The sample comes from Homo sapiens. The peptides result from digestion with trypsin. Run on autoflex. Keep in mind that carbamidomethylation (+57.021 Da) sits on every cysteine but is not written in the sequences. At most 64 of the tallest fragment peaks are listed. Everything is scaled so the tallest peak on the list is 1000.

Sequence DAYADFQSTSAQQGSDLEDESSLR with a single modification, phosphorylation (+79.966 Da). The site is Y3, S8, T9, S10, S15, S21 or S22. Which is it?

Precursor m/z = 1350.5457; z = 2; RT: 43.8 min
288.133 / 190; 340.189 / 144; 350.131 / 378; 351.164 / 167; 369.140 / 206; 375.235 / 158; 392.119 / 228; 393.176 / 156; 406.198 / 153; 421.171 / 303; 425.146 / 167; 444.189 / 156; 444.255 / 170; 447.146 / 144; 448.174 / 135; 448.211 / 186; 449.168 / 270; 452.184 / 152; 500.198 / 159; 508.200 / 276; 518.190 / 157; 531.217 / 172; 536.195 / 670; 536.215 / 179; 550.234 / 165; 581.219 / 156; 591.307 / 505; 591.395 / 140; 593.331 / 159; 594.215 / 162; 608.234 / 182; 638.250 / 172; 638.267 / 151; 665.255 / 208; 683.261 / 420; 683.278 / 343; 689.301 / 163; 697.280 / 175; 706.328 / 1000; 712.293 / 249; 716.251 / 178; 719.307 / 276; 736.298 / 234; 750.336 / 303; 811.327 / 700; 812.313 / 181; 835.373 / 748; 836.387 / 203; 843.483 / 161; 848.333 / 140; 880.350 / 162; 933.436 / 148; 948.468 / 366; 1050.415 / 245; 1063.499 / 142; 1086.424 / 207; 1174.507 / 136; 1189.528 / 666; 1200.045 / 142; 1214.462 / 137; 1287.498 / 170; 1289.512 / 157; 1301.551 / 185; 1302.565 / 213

The signal assigned to b10 at 1086.424 and y11 at 1287.498 is compatible with S15 and not with S10. S15 fits b10 at 1086.424 and y11 at 1287.498; the alternative, T9, fails to. Compatible with y5 at 591.307, y6 at 706.328 and y7 at 835.373: S15. Not compatible: S21. The answer is S15, corresponding to DAYADFQSTSAQQGS(ph)DLEDESSLR.

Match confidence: confident
Peak assignments: b3 = 350.131, y3 = 375.235, a4 = 393.176, b4 = 421.171, y4-H2O = 444.255, a5 = 508.200, b5-H2O = 518.190, b5 = 536.195, y5 = 591.307, b6-H2O = 665.255, b6 = 683.261, y6-NH3 = 689.301, y6 = 706.328, b7 = 811.327, y7 = 835.373, b8-H2O = 880.350, y8 = 948.468, y9 = 1063.499, b10 = 1086.424, y11-H3PO4 = 1189.528, y11 = 1287.498, precursor-H3PO4^2 = 1301.551